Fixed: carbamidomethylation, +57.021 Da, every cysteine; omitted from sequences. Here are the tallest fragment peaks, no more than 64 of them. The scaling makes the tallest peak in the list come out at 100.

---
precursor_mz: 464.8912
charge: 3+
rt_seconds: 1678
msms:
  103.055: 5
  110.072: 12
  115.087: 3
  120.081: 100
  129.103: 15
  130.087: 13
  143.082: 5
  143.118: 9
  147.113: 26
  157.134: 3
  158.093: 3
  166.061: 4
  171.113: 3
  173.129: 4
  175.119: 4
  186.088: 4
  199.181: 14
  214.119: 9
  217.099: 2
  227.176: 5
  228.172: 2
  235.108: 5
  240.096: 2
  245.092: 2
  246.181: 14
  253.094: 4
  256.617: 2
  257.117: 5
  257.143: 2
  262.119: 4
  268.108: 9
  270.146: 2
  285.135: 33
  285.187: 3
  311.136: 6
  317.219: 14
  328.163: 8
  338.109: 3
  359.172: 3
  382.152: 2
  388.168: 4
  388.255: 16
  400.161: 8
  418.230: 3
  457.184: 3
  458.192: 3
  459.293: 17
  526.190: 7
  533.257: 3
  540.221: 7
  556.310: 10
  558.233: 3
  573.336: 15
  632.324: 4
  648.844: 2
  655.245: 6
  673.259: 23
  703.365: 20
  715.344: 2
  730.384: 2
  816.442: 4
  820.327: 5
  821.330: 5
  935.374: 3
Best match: FHDGTDFNAAAVK (0.99)
Calculated mass: 1391.6470 Da
Precursor error: +3.4 ppm
Share of listed intensity explained: 74%
Cleavages seen: 11 of 12
Measured neutral mass: 1391.652 Da
Order taken from the database: F1-H2
Explained peaks:
mz,ion
120.081,imm(F)
285.135,b2
147.113,y1
673.259,b6
459.293,y5
388.255,y4
573.336,y6
129.103,y1-H2O
246.181,y2
317.219,y3
130.087,y1-NH3
110.072,imm(H)
556.310,y6-NH3
214.119,int(AAA)
143.118,int(AV-CO)
328.163,int(NAAA)
400.161,b3
540.221,b5-H2O
655.245,b6-H2O
821.330,b7 M+1
820.327,b7
143.082,int(AA)
253.094,int(HD)
186.088,int(NA)
262.119,int(FN)
558.233,b5
115.087,int(AA-CO)
457.184,b4
158.093,int(NA-CO)
171.113,int(AV)
228.172,y2-H2O
257.143,a2
382.152,b3-H2O

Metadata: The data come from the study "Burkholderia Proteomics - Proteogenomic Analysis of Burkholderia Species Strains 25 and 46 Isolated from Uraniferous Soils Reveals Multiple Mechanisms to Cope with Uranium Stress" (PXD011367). Sample species: Burkholderia sp. H5.7(2011). Experimental condition: strain: SRS-46; genome: SAMN08567954; material: cells; treatment: untreated (no uranium); dose: 0 µM uranium; time: 1 day; medium: 4 M medium with 0.04% yeast extract. Protein cleavage by trypsin. The spectra were recorded on Q Exactive.